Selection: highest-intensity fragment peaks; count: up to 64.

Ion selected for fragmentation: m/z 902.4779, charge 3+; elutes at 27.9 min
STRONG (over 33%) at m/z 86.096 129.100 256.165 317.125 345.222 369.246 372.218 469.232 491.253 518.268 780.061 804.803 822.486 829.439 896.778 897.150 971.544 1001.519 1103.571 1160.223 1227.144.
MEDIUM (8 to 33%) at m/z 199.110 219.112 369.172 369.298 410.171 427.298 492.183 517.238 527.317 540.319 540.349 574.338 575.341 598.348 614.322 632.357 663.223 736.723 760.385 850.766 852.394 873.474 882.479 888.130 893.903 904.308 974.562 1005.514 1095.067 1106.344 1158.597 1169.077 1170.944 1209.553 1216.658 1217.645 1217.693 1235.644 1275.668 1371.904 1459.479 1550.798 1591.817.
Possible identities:
1. [+43.0058]-IVLMPVHTDADIDKIQLEIQAGSR 35%
Peaks accounted for:
ion	m/z
L/I immonium	86.10
a1	129.10
b2	256.17
b3	369.25
y5	518.27
y6-NH3	614.32
y7	760.39
y8	873.47
y9	1001.52
y18++	1005.51
y20-NH3++	1095.07
y20++	1103.57
b20++	1158.60
y21++	1169.08
b14	1591.82

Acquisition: The enzyme used for digestion was trypsin. These are CID spectra.